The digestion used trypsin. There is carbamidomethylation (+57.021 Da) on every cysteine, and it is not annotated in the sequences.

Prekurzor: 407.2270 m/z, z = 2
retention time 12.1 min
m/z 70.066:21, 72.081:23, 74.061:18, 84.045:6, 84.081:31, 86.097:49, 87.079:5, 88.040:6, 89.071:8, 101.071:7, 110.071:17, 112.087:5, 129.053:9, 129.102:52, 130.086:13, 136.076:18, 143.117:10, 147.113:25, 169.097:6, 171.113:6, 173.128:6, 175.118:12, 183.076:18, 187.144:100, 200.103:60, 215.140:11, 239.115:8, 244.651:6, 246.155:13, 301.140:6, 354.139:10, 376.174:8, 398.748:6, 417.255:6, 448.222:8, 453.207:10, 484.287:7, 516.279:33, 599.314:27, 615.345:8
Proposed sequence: TIDSHIK
Chance of being right: 30%
Also possible: TIDTHVK, probability 30%
More than one peptide fits the precursor and some of the fragments.
Measured neutral mass: 812.439 Da
Explained peaks under the best match: a2 (187.144) | y1-H2O (129.102) | immonium L/I (86.097) | immonium K-NH3 (84.081) | y5 (599.314) | y1 (147.113) | a1 (74.061) | immonium H (110.071) | y1-NH3 (130.086) | b2 (215.140) | IDSH internal (453.207) | y4 (484.287) | immonium D (88.040)